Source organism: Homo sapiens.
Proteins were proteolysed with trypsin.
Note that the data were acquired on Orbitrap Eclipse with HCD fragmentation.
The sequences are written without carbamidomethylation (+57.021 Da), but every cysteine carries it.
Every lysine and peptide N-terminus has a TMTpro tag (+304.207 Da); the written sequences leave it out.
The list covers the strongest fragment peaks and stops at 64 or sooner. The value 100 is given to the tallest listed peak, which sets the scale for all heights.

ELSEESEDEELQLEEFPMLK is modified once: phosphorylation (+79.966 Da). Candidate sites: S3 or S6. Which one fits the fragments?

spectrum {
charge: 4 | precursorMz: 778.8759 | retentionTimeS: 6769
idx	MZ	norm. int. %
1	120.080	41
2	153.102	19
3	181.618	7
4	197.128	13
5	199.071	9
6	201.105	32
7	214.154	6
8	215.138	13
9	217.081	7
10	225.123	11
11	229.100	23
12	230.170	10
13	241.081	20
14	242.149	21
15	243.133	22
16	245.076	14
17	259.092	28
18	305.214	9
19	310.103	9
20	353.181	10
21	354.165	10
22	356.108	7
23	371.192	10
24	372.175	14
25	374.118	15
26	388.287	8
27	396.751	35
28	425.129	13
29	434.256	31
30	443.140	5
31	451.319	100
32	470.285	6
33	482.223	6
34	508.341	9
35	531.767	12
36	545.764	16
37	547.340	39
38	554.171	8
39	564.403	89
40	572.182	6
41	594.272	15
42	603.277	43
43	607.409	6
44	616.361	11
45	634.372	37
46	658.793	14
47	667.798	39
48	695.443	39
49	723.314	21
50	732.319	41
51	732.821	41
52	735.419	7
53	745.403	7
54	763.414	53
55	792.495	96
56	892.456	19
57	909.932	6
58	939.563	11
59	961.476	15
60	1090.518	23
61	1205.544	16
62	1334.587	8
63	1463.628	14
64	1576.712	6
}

The ion evidence from b(3) at 634.372, b(4) at 763.414 and b(5) at 892.456 matches a modified S6 and not a modification on S3. The answer is S6, corresponding to ELSEES[Phospho]EDEELQLEEFPMLK.

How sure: 99%
Assigned peaks:
- 120.080: imm(F)
- 199.071: internal SE-H2O
- 201.105: internal PM-CO
- 214.154: internal LQ-CO
- 215.138: internal EL-CO
- 217.081: internal SE
- 225.123: internal EL-H2O
- 229.100: internal PM
- 241.081: internal EE-H2O
- 242.149: internal LQ
- 243.133: internal EL
- 245.076: internal ED
- 259.092: internal EE
- 305.214: cleaved tag
- 353.181: internal ELQ-H2O
- 354.165: internal EEL-H2O
- 356.108: internal EDE-H2O
- 371.192: internal ELQ
- 372.175: internal EEL
- 374.118: internal EDE
- 396.751: y(4)²⁺
- 434.256: b(1)
- 451.319: y(1)
- 470.285: y(5)²⁺
- 547.340: b(2)
- 564.403: y(2)
- 616.361: b(3)-H2O
- 634.372: b(3)
- 695.443: y(3)
- 735.419: a(4)
- 745.403: b(4)-H2O
- 763.414: b(4)
- 792.495: y(4)
- 892.456: b(5)
- 939.563: y(5)
- 961.476: b(6)-H3PO4
- 1090.518: b(7)-H3PO4
- 1205.544: b(8)-H3PO4
- 1334.587: b(9)-H3PO4
- 1463.628: b(10)-H3PO4
- 1576.712: b(11)-H3PO4